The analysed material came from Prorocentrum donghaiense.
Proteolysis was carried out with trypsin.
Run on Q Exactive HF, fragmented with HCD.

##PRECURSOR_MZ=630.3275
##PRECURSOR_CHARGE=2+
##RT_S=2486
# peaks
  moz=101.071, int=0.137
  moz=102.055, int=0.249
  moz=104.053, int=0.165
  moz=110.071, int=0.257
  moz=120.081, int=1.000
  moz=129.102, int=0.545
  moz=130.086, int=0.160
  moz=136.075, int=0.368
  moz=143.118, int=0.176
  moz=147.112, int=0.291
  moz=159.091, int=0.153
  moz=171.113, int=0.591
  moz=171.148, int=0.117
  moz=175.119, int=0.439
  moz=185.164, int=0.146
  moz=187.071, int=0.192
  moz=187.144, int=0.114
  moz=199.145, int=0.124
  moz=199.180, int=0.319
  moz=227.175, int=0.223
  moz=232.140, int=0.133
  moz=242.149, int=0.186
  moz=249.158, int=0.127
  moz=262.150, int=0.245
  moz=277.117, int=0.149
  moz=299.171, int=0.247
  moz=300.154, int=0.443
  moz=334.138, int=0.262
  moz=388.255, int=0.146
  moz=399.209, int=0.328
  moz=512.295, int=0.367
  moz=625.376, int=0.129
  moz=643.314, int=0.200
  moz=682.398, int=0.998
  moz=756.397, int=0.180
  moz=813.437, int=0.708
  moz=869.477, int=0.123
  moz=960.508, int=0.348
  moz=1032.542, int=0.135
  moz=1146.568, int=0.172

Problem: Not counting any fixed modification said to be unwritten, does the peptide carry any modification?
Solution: No, none to report.

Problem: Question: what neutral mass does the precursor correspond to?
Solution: M = (m/z − 1.00728) × 2 = 1258.640 Da.

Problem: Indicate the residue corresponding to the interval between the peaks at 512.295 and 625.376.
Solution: The gap is 113.081, which matches leucine or isoleucine (L/I), residue mass 113.084.

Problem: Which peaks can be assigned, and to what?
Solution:
175.119  y1+
262.150  y2+
399.209  y3+
512.295  y4+
625.376  y5+
682.398  y6+
813.437  y7+
960.508  y8+
1146.568  y10+
171.113  b2+
300.154  b3+
143.118  a2+
187.071  int. GE
199.180  int. LL-CO
227.175  int. LL
277.117  int. EF
334.138  int. GEF
102.055  Imm-E
104.053  Imm-M
110.071  Imm-H
120.081  Imm-F

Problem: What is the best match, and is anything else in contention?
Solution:
#1 LGEFMGLLHSR | 90%

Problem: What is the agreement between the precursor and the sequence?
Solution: A theoretical m/z of 630.3319 puts the error at -7.0 ppm.